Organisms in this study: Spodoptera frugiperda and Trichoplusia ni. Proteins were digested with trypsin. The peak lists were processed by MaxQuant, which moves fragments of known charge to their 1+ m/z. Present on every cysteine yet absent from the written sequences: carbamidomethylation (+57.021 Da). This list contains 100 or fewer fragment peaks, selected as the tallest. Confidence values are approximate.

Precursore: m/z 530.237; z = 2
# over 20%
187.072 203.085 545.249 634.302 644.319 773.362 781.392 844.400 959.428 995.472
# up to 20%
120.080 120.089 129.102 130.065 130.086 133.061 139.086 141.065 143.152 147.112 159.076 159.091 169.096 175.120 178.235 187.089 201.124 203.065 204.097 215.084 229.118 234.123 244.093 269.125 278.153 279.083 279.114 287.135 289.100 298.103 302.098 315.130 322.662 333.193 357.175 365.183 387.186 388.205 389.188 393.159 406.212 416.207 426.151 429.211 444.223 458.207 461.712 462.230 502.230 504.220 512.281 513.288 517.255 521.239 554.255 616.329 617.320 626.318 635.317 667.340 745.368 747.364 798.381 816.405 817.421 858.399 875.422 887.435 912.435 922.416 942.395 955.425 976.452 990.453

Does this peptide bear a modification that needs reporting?
Yes. Present: oxidation on M1.

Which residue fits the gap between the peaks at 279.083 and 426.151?
Spacing 147.068 -> phenylalanine (F), residue mass 147.068.

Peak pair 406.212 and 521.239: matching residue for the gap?
The distance between the peaks is 115.027, which fits the residue mass of aspartate (D), 115.027.

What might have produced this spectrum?
M(+15.99)MFLDQMK [98%]

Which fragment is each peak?
immonium F = 120.080, y1-H2O = 129.102, y1-NH3 = 130.086, y1 = 147.112, b2-CH4SO = 215.084, y2 = 278.153, b2 = 279.083, y3-NH3 = 389.188, y3 = 406.212, b3 = 426.151, y4 = 521.239, y6 = 781.392, y7 = 912.435

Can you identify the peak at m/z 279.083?
Assignment for m/z 279.083: b2, i.e. the first 2 residues (MM), charge 1+.

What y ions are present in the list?
y1, y2, y3, y4, y6 and y7.

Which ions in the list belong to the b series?
b2 and b3.

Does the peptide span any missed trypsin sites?
None.